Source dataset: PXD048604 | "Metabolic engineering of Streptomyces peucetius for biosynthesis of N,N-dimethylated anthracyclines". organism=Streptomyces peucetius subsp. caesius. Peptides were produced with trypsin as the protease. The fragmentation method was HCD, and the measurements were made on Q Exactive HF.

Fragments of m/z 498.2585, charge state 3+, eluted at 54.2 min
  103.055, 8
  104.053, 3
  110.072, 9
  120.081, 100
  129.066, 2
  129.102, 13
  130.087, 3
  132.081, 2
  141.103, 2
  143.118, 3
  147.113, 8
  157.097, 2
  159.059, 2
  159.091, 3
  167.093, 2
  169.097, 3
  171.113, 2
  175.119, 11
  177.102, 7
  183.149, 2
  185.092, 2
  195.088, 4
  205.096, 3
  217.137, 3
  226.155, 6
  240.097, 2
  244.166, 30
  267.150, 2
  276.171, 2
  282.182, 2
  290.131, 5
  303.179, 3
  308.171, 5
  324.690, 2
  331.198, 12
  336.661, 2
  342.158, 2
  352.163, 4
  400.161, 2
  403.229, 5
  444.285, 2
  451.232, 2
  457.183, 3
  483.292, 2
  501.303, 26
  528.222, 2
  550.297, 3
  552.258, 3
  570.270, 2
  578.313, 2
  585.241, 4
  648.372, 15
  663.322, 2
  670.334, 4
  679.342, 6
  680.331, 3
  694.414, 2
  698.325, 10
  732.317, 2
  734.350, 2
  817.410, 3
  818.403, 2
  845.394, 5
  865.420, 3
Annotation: 147.113 y(1); 244.166 y(2); 331.198 y(3); 444.285 y(4); 501.303 y(5); 648.372 y(6); 324.690 y(6)^2; 171.113 b(2); 308.171 b(3); 570.270 b(5); 698.325 b(7); 845.394 b(8); 129.102 y(1)-18; 130.087 y(1)-17; 226.155 y(2)-18; 157.097 y(3)-18^2; 483.292 y(5)-18; 552.258 b(5)-18; 143.118 a(2); 670.334 a(7); 129.066 int. AG; 167.093 int. GH-28; 177.102 int. GF-28; 185.092 int. SP; 195.088 int. GH; 205.096 int. GF; 342.158 int. GHF; 400.161 int. HFD; 457.183 int. GHFD; 110.072 Imm-H; 120.081 Imm-F
Proposed peptides:
  IGHFDAGFFGLSPK	99%
Modifications: none
Precursor mass error: +1.8 ppm
Matched intensity: 74%
Residues the ladder does not order: I1-G2, F4-D5, A6-G7